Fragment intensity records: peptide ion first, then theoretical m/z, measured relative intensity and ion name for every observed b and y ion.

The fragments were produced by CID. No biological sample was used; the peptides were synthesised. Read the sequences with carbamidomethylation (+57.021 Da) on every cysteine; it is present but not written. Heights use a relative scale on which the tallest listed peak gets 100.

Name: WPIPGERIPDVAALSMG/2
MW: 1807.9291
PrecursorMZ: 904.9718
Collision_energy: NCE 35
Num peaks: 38
284.139 4 b2
294.112 3 y3
397.223 58 b3
407.196 3 y4
478.233 2 y5
494.276 2 b4
523.793 4 b9^2
549.270 3 y6
551.298 3 b5
565.305 1 y11^2
630.840 7 b11^2
648.339 7 y7
658.337 4 y13^2
666.359 19 b12^2
680.340 4 b6
701.878 55 b13^2
706.864 14 y14^2
758.420 47 b14^2
763.365 27 y8
801.936 88 b15^2
811.932 17 y16^2
836.441 10 b7
860.418 31 y9
867.456 56 b16^2
949.525 21 b8
973.502 3 y10
1046.578 3 b9
1129.603 9 y11
1161.605 19 b10
1258.646 3 y12
1260.674 16 b11
1315.667 3 y13
1331.711 20 b12
1402.748 14 b13
1412.720 100 y14
1515.832 8 b14
1525.804 7 y15
1602.864 2 b15

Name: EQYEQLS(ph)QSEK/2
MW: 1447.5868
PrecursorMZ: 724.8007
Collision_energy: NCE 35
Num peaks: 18
258.108 7 b2
276.155 11 y2
363.187 16 y3
421.172 18 b3
450.197 1 y7^2
491.246 6 y4
514.718 7 y8^2
550.214 4 b4
596.250 30 y9^2
658.244 100 y5
660.279 35 y10^2
678.273 6 b5
771.328 16 y6
791.357 7 b6
899.387 4 y7
1028.430 11 y8
1086.414 2 b8
1191.493 8 y9

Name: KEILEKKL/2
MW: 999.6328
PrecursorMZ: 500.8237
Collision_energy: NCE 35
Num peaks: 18
242.660 9 b4^2
258.145 9 b2
259.171 2 y4^2
260.197 20 y2
315.713 2 y5^2
371.229 15 b3
372.255 9 y6^2
388.292 27 y3
435.276 100 b7^2
436.776 8 y7^2
484.313 16 b4
517.334 4 y4
613.356 22 b5
630.419 9 y5
741.451 43 b6
743.503 21 y6
869.545 10 b7
872.545 25 y7

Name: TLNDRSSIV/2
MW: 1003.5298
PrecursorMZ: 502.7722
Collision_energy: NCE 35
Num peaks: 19
215.139 23 b2
231.170 8 y2
281.171 3 y5^2
318.202 3 y3
329.182 2 b3
338.685 1 y6^2
344.175 2 b6^2
387.691 12 b7^2
395.706 3 y7^2
405.234 7 y4
444.209 81 b4
452.248 12 y8^2
561.336 4 y5
600.310 5 b5
676.362 8 y6
687.342 5 b6
774.374 34 b7
790.405 100 y7
887.458 49 b8

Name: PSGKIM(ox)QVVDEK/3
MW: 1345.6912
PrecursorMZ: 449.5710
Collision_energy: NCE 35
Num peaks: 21
147.113 3 y1
185.092 2 b2
245.629 1 y4^2
276.155 34 y2
370.208 3 b4
379.697 2 b7^2
391.182 2 y3
429.231 27 b8^2
432.710 4 y7^2
478.765 7 b9^2
483.293 2 b5
489.252 1 y8^2
490.251 5 y4
536.279 100 b10^2
553.300 4 y9^2
581.810 14 y10^2
589.319 5 y5
600.800 4 b11^2
625.326 23 y11^2
630.328 9 b6
758.387 1 b7

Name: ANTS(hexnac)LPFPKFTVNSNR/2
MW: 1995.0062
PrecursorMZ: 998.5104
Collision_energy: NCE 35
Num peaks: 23
376.194 1 y3
490.237 5 y4
531.788 3 y9^2
589.305 3 y5
653.849 31 y11^2
690.353 11 y6
710.391 6 y12^2
753.896 8 b12^2
837.421 16 y7
854.433 1 b14^2
855.446 4 y13^2
905.970 7 y14^2
911.455 1 b15^2
934.452 4 b7
962.992 2 y15^2
965.516 5 y8
1062.569 39 y9
1209.637 4 y10
1306.690 100 y11
1419.774 3 y12
1506.784 3 b12
1620.827 1 b13
1821.902 1 b15

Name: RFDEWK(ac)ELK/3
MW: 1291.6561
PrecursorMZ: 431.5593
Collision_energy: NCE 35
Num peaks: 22
130.602 13 y2^2
147.113 23 y1
152.592 2 b2^2
195.123 2 y3^2
260.197 30 y2
274.627 7 b4^2
280.176 16 y4^2
304.177 6 b2
367.666 91 b5^2
373.216 42 y5^2
389.239 54 y3
419.204 37 b3
452.719 41 b6^2
517.241 30 b7^2
548.246 49 b4
559.345 100 y4
568.785 7 y8^2
573.783 52 b8^2
734.326 12 b5
745.424 9 y5
904.431 2 b6
1033.474 8 b7

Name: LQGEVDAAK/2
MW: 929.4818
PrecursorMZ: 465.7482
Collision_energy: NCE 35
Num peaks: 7
147.113 3 y1
242.150 28 b2
404.214 6 y4
428.214 3 b4
503.282 5 y5
689.346 100 y7
784.384 5 b8

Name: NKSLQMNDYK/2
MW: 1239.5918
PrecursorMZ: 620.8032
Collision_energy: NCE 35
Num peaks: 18
310.176 56 y2
330.177 11 b3
425.203 14 y3
443.261 18 b4
466.219 1 b8^2
499.734 1 y8^2
539.246 22 y4
563.782 100 y9^2
571.320 18 b5
670.286 35 y5
702.360 10 b6
798.345 27 y6
816.403 6 b7
911.429 46 y7
931.430 60 b8
998.461 14 y8
1094.494 12 b9
1126.556 1 y9

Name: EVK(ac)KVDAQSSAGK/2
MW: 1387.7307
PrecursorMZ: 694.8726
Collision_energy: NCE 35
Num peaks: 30
204.134 1 y2
275.171 3 y3
362.203 6 y4
382.183 10 y8^2
399.224 19 b3
431.717 3 y9^2
449.235 19 y5
470.759 2 b8^2
514.275 2 b9^2
527.319 6 b4
557.791 1 b10^2
577.294 8 y6
580.817 97 y11^2
593.309 2 b11^2
621.820 6 b12^2
626.387 18 b5
630.351 38 y12^2
648.331 66 y7
741.414 25 b6
763.358 79 y8
812.451 6 b7
862.427 100 y9
940.510 6 b8
990.521 62 y10
1027.542 2 b9
1114.574 4 b10
1160.627 12 y11
1185.611 8 b11
1242.632 5 b12
1259.695 4 y12

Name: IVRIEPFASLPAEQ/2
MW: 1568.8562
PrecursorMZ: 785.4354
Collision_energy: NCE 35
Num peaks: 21
369.261 2 b3
444.209 63 y4
482.345 2 b4
557.293 11 y5
563.835 2 b10^2
611.388 17 b5
612.361 7 b11^2
644.325 7 y6
712.401 13 b13^2
715.362 6 y7
728.893 8 y13^2
855.509 5 b7
926.546 18 b8
959.483 16 y9
1013.578 10 b9
1088.526 1 y10
1126.662 100 b10
1201.610 3 y11
1294.752 4 b12
1357.711 1 y12
1423.794 5 b13

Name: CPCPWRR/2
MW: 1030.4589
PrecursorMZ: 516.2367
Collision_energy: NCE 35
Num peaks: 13
175.119 94 y1
258.091 37 b2
307.680 15 y4^2
331.220 8 y2
387.695 58 y5^2
418.121 85 b3
429.181 38 b6^2
436.221 51 y6^2
614.352 52 y4
701.253 28 b5
774.383 18 y5
857.355 100 b6
871.436 2 y6